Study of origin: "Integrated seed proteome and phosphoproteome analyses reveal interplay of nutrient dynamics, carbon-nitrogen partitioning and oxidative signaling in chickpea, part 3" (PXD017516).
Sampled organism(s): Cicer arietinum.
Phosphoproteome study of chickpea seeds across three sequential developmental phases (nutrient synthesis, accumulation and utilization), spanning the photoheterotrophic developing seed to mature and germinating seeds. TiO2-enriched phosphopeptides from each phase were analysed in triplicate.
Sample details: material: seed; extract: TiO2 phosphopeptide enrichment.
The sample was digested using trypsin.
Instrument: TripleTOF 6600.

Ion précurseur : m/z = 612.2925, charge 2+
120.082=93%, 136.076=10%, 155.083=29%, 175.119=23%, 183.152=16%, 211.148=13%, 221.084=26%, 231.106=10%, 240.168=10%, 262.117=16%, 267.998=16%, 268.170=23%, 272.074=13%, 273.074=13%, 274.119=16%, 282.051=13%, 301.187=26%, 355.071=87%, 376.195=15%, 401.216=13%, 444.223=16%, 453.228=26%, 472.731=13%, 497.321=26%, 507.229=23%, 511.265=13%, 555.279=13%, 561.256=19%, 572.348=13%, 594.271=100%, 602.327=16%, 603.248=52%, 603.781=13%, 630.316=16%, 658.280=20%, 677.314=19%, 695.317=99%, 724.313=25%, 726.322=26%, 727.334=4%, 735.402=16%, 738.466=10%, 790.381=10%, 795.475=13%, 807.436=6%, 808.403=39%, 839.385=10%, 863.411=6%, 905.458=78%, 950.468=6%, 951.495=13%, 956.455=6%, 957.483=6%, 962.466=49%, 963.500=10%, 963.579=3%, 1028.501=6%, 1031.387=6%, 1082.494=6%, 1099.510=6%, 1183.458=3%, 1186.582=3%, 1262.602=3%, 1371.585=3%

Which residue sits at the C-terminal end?
The residue is arginine (R).

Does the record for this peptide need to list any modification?
None to report.

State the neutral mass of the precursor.
1222.570 Da, i.e. (m/z − 1.00728) × 2.

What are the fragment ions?
175.119 -> y1 | 376.195 -> y4 | 507.229 -> y5 | 594.271 -> y6 | 695.317 -> y7 | 808.403 -> y8 | 905.458 -> y9 | 453.228 -> y9²⁺ | 962.466 -> y10 | 555.279 -> y11²⁺ | 262.117 -> b3 | 630.316 -> b7 | 677.314 -> y7-H2O | 790.381 -> y8-H2O | 444.223 -> y9-H2O²⁺ | 472.731 -> y10-H2O²⁺ | 511.265 -> b6-H2O | 602.327 -> a7 | 603.781 -> precursor-NH3²⁺ | 155.083 -> int. GP | 120.082 -> Imm-F

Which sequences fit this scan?
GGFGPLTSMGSGR (0.99)

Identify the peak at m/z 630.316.
The ion b7 gives the peak at m/z 630.316; it corresponds to the first 7 residues (GGFGPLT), charge 1+.

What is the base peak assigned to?
The signal at m/z 594.271 is annotated y6: the last 6 residues (SMGSGR), charge 1+.

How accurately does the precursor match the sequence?
The error is -4.9 ppm, given a calculated m/z of 612.2955.

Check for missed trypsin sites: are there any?
No, none.